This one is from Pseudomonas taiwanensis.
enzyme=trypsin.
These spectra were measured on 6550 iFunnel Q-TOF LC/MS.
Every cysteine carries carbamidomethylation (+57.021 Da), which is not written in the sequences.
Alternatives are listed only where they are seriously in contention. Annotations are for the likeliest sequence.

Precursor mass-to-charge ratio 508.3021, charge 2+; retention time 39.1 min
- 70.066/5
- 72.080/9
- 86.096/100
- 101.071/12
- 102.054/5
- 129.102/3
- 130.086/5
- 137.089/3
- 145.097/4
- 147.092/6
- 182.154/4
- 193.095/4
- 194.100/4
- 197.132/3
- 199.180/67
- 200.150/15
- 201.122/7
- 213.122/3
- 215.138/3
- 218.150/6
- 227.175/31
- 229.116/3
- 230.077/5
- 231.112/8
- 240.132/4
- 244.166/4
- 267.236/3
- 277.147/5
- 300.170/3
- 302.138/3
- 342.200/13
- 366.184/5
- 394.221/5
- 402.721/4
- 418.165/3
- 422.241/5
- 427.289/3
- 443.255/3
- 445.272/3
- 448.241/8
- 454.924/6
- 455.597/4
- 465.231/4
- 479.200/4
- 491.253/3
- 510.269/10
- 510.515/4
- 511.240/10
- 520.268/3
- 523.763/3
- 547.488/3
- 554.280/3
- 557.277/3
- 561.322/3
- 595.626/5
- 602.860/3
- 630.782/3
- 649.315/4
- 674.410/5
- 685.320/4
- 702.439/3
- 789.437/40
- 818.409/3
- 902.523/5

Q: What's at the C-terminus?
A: The residue is lysine (K).

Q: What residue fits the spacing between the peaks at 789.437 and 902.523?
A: The gap is 113.086, which matches leucine or isoleucine (L/I), residue mass 113.084.

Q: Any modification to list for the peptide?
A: No, none to report.

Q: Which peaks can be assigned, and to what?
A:
218.150: y2 +AK
448.241: y4 +TE
561.322: y5 +L
674.410: y6 +L
789.437: y7 +D
902.523: y8 +I
227.175: b2 +LI
342.200: b3 +D
129.102: y1-H2O
130.086: y1-NH3
201.122: y2-NH3
443.255: y8-NH3²⁺
199.180: a2
215.138: internal LT
302.138: internal TEA
86.096: imm. L/I
102.054: imm. E

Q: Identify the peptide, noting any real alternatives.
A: LIDLLTEAK
Match confidence: 99%

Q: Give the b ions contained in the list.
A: b2 and b3.

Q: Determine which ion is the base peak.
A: m/z 86.096 is due to imm. L/I, that is, the immonium ion of leucine or isoleucine.